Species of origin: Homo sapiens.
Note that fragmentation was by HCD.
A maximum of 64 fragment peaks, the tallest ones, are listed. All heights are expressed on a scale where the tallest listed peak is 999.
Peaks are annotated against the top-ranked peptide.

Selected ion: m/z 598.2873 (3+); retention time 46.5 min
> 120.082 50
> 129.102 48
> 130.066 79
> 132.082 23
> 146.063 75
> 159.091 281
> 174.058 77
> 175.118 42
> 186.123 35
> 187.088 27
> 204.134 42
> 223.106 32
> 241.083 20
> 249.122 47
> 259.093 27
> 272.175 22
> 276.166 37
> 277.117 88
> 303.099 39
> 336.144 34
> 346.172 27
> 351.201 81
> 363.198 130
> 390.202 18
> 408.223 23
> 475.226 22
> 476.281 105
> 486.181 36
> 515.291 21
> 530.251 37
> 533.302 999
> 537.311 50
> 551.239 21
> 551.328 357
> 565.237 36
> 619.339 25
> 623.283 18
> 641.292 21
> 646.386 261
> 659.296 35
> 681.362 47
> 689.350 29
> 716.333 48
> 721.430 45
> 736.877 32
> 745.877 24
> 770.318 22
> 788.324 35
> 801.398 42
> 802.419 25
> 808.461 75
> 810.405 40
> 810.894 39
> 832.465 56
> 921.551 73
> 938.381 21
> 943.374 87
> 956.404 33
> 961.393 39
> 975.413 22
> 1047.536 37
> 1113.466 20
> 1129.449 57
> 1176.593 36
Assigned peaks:
  146.063 a1
  159.091 imm(W)
  174.058 b1
  175.118 y1
  186.123 internal GK
  241.083 internal EE-18
  259.093 internal EE
  276.166 y2
  303.099 b2
  346.172 y3-17
  363.198 y3
  408.223 y7-17^2+
  476.281 y4
  515.291 y5-18
  533.302 y5
  565.237 b10-18^2+
  646.386 y6
  659.296 b12^2+
  681.362 y13^2+
  736.877 y14-18^2+
  745.877 y14^2+
  801.398 y15-18^2+
  810.405 y15^2+
  832.465 y7
  943.374 b9-18
  961.393 b9
  1129.449 b10-18
  1176.593 y11
Call: (+42.01)-MEEGKEGGTWLGISTR, probability 99%
Chemical formula: C76H121N21O27S
Calculated monoisotopic mass: 1791.8461 Da
Intensity explained: 62%
Bonds covered: 11 of 15
Protein match: Transport and Golgi organization protein 2 homolog (TANGO2, Q6ICL3)
Position in protein: 52-67
Organism: Homo sapiens